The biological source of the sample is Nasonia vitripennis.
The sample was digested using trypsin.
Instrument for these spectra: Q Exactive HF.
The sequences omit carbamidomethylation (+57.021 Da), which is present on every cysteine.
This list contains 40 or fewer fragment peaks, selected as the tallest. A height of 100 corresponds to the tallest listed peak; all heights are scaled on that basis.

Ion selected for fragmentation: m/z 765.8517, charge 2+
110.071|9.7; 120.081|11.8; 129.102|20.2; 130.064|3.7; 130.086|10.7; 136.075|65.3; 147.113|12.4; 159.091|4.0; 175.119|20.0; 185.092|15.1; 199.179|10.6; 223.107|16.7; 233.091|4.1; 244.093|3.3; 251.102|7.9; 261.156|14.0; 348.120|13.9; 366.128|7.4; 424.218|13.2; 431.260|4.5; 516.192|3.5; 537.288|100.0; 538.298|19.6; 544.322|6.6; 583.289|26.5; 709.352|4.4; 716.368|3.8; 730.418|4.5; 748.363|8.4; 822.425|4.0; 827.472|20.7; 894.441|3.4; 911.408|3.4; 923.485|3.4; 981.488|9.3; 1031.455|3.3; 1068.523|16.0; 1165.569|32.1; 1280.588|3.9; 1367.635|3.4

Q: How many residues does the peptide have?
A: It has 13 residues.

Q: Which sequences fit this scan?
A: YSDPSSEDLLYNK
ID confidence: 0.99

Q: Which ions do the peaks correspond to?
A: y1-H2O = 129.10, y1-NH3 = 130.09, immonium Y = 136.08, y1 = 147.11, PS internal = 185.09, a2 = 223.11, b2-H2O = 233.09, b2 = 251.10, y2 = 261.16, b3-H2O = 348.12, b3 = 366.13, y3 = 424.22, PSSED internal = 516.19, y10 2+ = 583.29, y8 = 981.49, y9 = 1068.52, y10 = 1165.57, y11 = 1280.59, y12 = 1367.64

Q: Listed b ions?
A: b2 and b3.

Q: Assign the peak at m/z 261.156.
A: m/z 261.156: y2, the last 2 residues (NK), charge 1+.

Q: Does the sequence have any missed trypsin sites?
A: Missed cleavages: none.